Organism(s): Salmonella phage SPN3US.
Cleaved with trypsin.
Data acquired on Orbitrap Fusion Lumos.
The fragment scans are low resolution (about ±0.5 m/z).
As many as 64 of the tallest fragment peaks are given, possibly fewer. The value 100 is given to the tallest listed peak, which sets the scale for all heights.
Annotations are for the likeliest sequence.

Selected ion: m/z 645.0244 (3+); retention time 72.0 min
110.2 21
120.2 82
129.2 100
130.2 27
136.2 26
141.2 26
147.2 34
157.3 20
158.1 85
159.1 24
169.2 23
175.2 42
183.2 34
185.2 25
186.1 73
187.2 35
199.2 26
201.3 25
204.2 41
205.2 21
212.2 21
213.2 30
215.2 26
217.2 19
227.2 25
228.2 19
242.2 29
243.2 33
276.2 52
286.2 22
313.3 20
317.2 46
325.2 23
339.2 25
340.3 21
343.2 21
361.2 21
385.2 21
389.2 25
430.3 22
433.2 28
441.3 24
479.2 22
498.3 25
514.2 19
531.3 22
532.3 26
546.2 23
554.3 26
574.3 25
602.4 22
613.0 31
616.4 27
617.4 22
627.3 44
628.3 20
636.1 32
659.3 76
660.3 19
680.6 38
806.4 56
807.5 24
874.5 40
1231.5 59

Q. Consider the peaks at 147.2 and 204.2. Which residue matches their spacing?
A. The gap amounts to 57.0; the matching residue is glycine (G) at residue mass 57.0.

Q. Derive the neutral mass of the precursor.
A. 1932.051 Da, i.e. (m/z − 1.00728) × 3.

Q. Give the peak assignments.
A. y1 147.2; y2 204.2; y3 317.2; y4 430.3; y5 531.3; y6 602.4; y7 659.3; y8 806.4; y13++ 616.4; y14++ 680.6; y18++ 874.5; b2 186.1; b3 243.2; b6 574.3; y1-H2O 129.2; a2 158.1; a3 215.2; a5 433.2; immonium F 120.2; y7 iso1 660.3; y8 iso1 807.5

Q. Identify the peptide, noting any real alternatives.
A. NAGM(+15.99)ALKPGGTLFGATILGK
Confidence: confident

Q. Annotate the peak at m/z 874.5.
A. m/z 874.5 represents y18++, namely the last 18 residues (GMALKPGGTLFGATILGK), charge 2+.

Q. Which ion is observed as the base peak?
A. The peak at m/z 129.2 is the ion y1-H2O, which here means the last residue (K), charge 1+ after loss of water.

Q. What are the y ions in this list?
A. y1, y2, y3, y4, y5, y6, y7, y8, y13, y14 and y18.